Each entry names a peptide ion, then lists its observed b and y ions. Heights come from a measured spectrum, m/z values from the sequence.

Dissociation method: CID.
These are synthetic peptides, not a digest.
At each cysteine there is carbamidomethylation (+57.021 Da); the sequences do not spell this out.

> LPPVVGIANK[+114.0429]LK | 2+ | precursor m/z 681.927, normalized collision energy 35
211.144 40 b2+
260.197 10 y2+
308.197 20 b3+
407.265 90 b4+
478.798 70 y8++
502.335 30 y3+
506.334 230 b5+
563.355 70 b6+
576.859 330 y10++
608.874 10 b11++
616.378 140 y4+
625.385 999 y11++
687.415 70 y5+
747.476 80 b8+
800.499 90 y6+
857.520 400 y7+
861.519 10 b9+
956.589 170 y8+
1055.657 30 y9+
1103.657 20 b10+
1152.710 470 y10+
1216.741 50 b11+

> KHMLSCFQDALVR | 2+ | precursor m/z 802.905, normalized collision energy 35
266.161 42 b2+
274.187 11 y2+
379.178 42 b6++
387.271 21 y3+
397.202 42 b3+
424.735 11 y7++
452.712 11 b7++
458.309 273 y4+
510.286 74 b4+
516.741 32 b8++
548.266 32 y9++
573.336 53 y5+
574.255 32 b9++
597.318 53 b5+
604.808 21 y10++
609.773 32 b10++
666.315 11 b11++
670.328 95 y11++
701.394 63 y6+
715.850 21 b12++
738.858 999 y12++
757.348 116 b6+
848.462 84 y7+
904.417 42 b7+
1008.493 126 y8+
1032.475 21 b8+
1095.525 358 y9+
1147.502 179 b9+
1208.609 326 y10+
1218.539 21 b10+
1331.624 32 b11+
1339.650 326 y11+
1430.692 53 b12+
1476.709 21 y12+

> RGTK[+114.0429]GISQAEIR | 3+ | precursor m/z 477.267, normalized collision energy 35
175.119 60 y1+
214.130 30 b2+
279.161 40 b4++
288.203 490 y2+
307.672 50 b5++
308.674 60 y5++
315.178 60 b3+
352.190 270 y6++
364.214 480 b6++
407.730 290 b7++
408.732 40 y7++
417.246 340 y3+
437.243 30 y8++
471.759 110 b8++
488.283 799 y4+
507.278 150 b9++
557.315 250 b4+
558.312 90 y9++
571.799 310 b10++
608.836 20 y10++
614.337 150 b5+
616.341 440 y5+
628.341 60 b11++
637.347 10 y11++
703.373 999 y6+
727.421 390 b6+
814.453 50 b7+
816.457 30 y7+
873.479 50 y8+

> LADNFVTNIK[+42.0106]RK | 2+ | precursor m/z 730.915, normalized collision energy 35
300.155 30 b3+
303.214 60 y2+
401.251 30 y6++
414.198 40 b4+
450.785 30 y7++
473.319 150 y3+
524.319 70 y8++
561.267 120 b5+
581.341 999 y9++
586.404 110 y4+
638.854 420 y10++
657.862 60 b11++
660.335 60 b6+
674.373 260 y11++
700.446 270 y5+
761.383 20 b7+
801.494 829 y6+
875.426 20 b8+
900.562 589 y7+
988.510 50 b9+
1047.631 160 y8+
1158.615 40 b10+
1161.674 40 y9+
1276.701 40 y10+
1314.716 70 b11+

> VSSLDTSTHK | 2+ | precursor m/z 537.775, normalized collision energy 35
187.108 130 b2+
274.140 60 b3+
284.172 30 y2+
344.667 20 y6++
385.219 40 y3+
401.209 30 y7++
444.725 999 y8++
464.722 10 b9++
472.251 70 y4+
488.241 719 y9++
502.251 80 b5+
573.299 150 y5+
603.298 20 b6+
688.326 330 y6+
690.330 20 b7+
801.410 140 y7+
888.442 689 y8+
928.437 60 b9+